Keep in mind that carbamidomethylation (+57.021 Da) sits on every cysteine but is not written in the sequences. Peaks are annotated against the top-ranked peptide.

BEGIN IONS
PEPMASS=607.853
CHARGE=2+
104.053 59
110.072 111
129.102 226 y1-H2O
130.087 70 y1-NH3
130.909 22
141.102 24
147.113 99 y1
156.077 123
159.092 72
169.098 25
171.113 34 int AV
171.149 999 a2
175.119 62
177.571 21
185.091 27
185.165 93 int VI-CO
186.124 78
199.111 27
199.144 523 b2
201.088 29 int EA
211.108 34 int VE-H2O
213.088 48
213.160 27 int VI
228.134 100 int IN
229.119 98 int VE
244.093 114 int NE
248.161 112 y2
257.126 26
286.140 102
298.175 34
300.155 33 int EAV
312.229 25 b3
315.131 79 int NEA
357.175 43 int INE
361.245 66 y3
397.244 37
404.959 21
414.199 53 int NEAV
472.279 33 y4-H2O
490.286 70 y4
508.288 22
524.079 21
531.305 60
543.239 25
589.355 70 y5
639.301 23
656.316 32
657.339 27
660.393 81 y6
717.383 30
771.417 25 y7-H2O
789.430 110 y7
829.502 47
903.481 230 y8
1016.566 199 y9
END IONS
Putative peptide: VVINEAVELTK, probability 99%
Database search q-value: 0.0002
Protein match: Transcription antitermination protein NusB (nusB, Q0K7T8)
Location: 131-141
Species: Cupriavidus necator
Precursor neutral mass: 1213.691 Da
Residues the ladder does not order: none

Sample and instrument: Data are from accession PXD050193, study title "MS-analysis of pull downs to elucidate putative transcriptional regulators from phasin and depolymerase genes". The sample was prepared from Cupriavidus necator H16. Conditions of this sample: strain: Re2058/pCB113 (derived from H16); material: promoter pull-down eluate from crude protein extract; medium: mineral salts medium with canola oil and urea; treatment: promoter DNA pull-down. Peptides were produced with trypsin as the protease. Instrument for these spectra: Q Exactive HF. Fragment m/z values are singly charged equivalents where a charge could be assigned, and as recorded otherwise.